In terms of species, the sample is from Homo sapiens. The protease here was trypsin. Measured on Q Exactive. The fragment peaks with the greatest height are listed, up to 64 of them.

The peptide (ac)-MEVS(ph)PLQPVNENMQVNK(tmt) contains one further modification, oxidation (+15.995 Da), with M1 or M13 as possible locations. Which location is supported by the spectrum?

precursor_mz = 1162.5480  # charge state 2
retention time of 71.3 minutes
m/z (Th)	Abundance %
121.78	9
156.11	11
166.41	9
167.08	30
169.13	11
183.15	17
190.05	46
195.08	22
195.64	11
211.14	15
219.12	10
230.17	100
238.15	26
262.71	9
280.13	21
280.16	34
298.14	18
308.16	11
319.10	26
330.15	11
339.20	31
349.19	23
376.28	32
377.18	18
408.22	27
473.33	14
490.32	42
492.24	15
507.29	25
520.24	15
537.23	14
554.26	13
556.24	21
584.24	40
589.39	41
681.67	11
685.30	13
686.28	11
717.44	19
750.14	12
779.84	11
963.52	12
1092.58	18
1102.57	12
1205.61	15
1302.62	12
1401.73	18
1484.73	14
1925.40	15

The assignment to M1 agrees with b1 at 190.05, b2 at 319.10 and y10 at 1401.73, while the assignment to M13 does not. The modification sits at M1, so the peptide is (ac)-M(ox)EVS(ph)PLQPVNENMQVNK(tmt).

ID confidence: 0.99
Peak labels:
b1 190.05
whole tag 230.17
b2 319.10
internal PLQ 339.20
y1 376.28
y2 490.32
internal PVNEN 554.26
b5-H3PO4 584.24
y3 589.39
internal PVNENM 685.30
y4 717.44
y8 1205.61
y10 1401.73